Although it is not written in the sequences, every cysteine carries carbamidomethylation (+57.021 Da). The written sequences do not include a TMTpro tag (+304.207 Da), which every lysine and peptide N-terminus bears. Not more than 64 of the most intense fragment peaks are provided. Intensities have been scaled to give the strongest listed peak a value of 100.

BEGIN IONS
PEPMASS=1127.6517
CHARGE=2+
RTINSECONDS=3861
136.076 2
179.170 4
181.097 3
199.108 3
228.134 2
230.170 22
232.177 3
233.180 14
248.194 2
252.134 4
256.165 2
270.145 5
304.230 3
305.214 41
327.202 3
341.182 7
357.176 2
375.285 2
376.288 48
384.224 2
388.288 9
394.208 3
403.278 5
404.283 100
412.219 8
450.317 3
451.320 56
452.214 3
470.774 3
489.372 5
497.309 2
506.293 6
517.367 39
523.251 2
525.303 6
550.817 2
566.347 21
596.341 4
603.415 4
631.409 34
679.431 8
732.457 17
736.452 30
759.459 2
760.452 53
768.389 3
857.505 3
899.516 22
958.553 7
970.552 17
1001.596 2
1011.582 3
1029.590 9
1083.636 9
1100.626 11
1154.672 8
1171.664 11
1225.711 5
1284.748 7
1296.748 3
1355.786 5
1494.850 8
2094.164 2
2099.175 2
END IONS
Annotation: 451.320 y1, 566.347 y2, 679.431 y3, 736.452 y4, 899.516 y5, 970.552 y6, 1083.636 y7, 1154.672 y8, 1225.711 y9, 1296.748 y10, 1494.850 y12, 404.283 b1, 517.367 b2, 631.409 b3, 760.452 b4, 857.505 b5, 958.553 b6, 1029.590 b7, 1100.626 b8, 1171.664 b9, 1284.748 b10, 1355.786 b11, 1011.582 b7-H2O, 376.288 a1, 489.372 a2, 603.415 a3, 732.457 a4, 1001.596 a7, 181.097 PT-H2O internal, 199.108 PT internal, 228.134 IN internal, 252.134 PTA-H2O internal, 256.165 AAL internal, 270.145 PTA internal, 327.202 AAAL internal, 341.182 PTAA internal, 357.176 INE internal, 412.219 PTAAA internal, 525.303 PTAAAL internal, 136.076 Imm-Y, 305.214 cleaved tag
Best hit: VINEPTAAALAYGLDK (prob. 99%)
Formula: C90[13C]14H170N20[15N]4O30
Calculated mass: 2253.2866 Da
Error: +1.0 ppm
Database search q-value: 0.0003
From protein: Stress-70 protein, mitochondrial (HSPA9, P38646)
Species: Homo sapiens
Neutral mass: 2253.289 Da
Order taken from the database: none

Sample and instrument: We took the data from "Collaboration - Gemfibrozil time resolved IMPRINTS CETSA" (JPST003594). The specimen is from Homo sapiens. Conditions of this sample: strain: PC3; fraction: 12. Digestion was done with trypsin. The instrument in this experiment was Q Exactive; ions were fragmented by HCD.